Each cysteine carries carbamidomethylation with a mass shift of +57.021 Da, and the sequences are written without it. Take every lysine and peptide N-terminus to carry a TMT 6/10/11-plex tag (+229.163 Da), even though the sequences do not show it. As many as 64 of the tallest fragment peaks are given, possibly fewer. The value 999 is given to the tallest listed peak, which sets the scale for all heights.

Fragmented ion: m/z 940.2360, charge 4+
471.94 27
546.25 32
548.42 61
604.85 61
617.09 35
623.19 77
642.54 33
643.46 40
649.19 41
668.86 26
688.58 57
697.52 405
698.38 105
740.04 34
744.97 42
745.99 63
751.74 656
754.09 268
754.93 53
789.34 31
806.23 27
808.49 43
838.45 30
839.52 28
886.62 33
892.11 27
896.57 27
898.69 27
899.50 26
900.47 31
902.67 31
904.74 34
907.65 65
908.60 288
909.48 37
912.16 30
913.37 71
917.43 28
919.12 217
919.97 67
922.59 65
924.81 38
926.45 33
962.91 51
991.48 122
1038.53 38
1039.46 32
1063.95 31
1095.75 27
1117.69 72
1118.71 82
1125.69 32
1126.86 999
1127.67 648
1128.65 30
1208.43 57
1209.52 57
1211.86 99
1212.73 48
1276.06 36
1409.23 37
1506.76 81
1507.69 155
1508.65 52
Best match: GDSGPP[Oxidation]GPQGLQGIP[Oxidation]GTGGP[Oxidation]P[Oxidation]GENGKPGEP[Oxidation]GPK - outside chance, 20%; alternatively GDSGPP[Oxidation]GPQGLQGIP[Oxidation]GTGGPP[Oxidation]GENGKP[Oxidation]GEP[Oxidation]GPK - outside chance, 5%; alternatively GDSGPP[Oxidation]GPQGLQGIP[Oxidation]GTGGP[Oxidation]P[Oxidation]GENGKP[Oxidation]GEPGPK - outside chance, 5%
Localization is not certain.
Neutral mass: 3756.915 Da
Peak labels (first sequence): 546.25 -> b(4), 697.52 -> b(13)^2, 751.74 -> y(19)^3, 754.09 -> b(14)^2, 908.60 -> y(7)-H2O, 926.45 -> y(7), 991.48 -> y(16)^2, 1038.53 -> b(9), 1039.46 -> b(9) 13C, 1126.86 -> y(19)^2, 1209.52 -> b(24)^2, 1211.86 -> y(21)^2, 1506.76 -> b(14)

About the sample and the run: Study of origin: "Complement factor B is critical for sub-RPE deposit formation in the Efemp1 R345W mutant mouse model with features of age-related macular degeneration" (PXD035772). organism=Mus musculus. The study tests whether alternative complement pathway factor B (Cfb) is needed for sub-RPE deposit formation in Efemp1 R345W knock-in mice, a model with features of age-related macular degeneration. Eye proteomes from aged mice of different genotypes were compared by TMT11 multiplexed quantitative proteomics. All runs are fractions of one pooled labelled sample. The sample was digested using trypsin. Acquired on Orbitrap Fusion Lumos with CID. Fragments were measured at unit resolution, so match them within 0.5 m/z.